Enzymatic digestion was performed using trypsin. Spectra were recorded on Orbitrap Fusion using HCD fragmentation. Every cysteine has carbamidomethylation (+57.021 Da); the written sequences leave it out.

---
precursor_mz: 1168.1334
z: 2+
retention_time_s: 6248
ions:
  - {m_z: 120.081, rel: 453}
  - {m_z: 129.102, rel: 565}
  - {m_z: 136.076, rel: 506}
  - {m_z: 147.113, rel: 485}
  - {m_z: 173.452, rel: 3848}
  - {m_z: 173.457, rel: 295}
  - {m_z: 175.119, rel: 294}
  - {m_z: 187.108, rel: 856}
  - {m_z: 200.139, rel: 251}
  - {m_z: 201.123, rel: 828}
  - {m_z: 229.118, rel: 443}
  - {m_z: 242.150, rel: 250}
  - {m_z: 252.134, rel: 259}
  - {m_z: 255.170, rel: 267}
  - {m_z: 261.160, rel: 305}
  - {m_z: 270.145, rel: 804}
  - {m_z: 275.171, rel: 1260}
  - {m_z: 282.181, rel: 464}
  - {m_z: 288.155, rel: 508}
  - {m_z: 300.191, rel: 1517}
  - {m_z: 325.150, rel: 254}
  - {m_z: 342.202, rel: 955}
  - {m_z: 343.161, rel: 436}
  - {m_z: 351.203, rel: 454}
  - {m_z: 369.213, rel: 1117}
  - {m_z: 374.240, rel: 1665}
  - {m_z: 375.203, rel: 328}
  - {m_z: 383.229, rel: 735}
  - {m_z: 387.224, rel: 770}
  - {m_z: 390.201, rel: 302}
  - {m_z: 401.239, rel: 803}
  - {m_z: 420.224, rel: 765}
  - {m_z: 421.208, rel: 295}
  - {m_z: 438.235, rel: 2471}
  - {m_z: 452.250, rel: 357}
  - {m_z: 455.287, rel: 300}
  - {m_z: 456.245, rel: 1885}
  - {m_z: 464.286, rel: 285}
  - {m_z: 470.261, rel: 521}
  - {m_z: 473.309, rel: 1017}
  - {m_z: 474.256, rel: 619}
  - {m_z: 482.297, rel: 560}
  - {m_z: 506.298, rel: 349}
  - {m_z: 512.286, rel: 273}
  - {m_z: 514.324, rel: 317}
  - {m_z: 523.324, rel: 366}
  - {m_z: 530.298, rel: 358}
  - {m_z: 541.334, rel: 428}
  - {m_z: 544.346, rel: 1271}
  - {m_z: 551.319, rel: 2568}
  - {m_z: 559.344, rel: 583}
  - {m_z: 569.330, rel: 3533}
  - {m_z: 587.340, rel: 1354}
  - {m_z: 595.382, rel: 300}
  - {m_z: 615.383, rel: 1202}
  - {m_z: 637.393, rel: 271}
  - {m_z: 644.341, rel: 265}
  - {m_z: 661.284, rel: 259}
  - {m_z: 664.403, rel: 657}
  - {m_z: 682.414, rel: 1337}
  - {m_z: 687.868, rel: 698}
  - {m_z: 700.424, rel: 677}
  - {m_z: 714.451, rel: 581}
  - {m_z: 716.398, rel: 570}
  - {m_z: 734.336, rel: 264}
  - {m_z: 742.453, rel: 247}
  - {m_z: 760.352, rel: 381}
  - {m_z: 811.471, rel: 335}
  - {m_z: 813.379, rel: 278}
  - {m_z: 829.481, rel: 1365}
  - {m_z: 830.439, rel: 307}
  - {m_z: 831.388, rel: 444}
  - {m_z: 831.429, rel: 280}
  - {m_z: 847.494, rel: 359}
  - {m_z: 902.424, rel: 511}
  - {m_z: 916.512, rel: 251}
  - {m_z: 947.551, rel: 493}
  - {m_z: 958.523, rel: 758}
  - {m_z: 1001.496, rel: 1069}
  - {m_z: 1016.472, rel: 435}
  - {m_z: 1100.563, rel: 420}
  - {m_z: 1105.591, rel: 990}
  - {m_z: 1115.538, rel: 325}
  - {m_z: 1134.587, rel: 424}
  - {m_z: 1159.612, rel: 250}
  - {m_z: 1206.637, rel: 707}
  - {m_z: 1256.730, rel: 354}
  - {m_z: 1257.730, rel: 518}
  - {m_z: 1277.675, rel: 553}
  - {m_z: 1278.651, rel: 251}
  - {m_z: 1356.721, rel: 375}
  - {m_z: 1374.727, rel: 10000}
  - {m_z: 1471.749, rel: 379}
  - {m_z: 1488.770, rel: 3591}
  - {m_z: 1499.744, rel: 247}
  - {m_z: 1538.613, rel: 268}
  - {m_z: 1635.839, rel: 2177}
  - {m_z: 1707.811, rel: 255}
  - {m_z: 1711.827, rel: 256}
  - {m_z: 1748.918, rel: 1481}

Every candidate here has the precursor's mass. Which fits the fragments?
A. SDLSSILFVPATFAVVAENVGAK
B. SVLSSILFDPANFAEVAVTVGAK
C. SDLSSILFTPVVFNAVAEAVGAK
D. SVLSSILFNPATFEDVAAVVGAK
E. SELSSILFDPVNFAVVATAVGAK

SVLSSILFNPATFEDVAAVVGAK (D). Matches among the b and y ions: 3 for A, 13 for B, 3 for C, 24 for D and 4 for E.

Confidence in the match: confident
Interpreted peaks:
120.081,imm(F)
129.102,y1-H2O
147.113,y1
187.108,b2
200.139,y2-H2O
201.123,y2-NH3
242.150,internal VAA
252.134,internal PAT-H2O
261.160,internal LF
270.145,internal PAT
275.171,y3
282.181,b3-H2O
288.155,internal LSS
300.191,b3
369.213,b4-H2O
374.240,y4
375.203,internal LFN
387.224,b4
401.239,internal LSSI
456.245,b5-H2O
473.309,y5
474.256,b5
544.346,y6
559.344,a6
569.330,b6-H2O
587.340,b6
615.383,y7
661.284,internal PATFED
682.414,b7-H2O
687.868,y14(2+)
700.424,b7
714.451,y8
811.471,y9-H2O
829.481,y9
847.494,b8
958.523,y10
1105.591,y11
1159.612,parent-NH3(2+)
1206.637,y12
1277.675,y13
1356.721,y14-H2O
1374.727,y14
1471.749,y15-NH3
1488.770,y15
1635.839,y16
1748.918,y17